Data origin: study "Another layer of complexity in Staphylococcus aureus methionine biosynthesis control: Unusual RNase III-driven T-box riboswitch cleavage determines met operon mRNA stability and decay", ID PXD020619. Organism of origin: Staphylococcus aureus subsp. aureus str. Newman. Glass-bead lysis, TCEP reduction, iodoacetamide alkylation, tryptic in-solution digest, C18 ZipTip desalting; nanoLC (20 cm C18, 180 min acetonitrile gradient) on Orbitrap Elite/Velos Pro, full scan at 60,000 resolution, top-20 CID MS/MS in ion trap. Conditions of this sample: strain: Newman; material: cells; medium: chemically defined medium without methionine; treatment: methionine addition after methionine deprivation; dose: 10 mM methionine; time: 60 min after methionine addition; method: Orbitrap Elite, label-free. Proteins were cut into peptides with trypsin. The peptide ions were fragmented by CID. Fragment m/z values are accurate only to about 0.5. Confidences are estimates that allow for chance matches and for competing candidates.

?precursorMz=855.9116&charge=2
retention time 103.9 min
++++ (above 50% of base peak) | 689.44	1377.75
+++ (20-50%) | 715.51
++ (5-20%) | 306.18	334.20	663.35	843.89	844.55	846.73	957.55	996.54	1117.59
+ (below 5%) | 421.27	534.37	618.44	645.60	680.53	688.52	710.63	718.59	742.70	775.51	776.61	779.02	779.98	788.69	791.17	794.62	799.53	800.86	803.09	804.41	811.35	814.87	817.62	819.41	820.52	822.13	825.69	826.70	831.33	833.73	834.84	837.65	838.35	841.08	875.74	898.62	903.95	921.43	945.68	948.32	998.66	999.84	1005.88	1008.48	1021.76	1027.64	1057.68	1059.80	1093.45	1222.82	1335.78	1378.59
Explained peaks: 618.44: y6 | 715.51: y7 | 844.55: y8 | 957.55: y9 | 1117.59: y10 | 1377.75: y12 | 689.44: y12^2 | 334.20: b2 | 996.54: b7 | 1093.45: b8 | 306.18: a2 | 1378.59: y12 isotope
Best match: (cam)-YIPYC(cam)IEPSLGADR
Confidence in the match: possible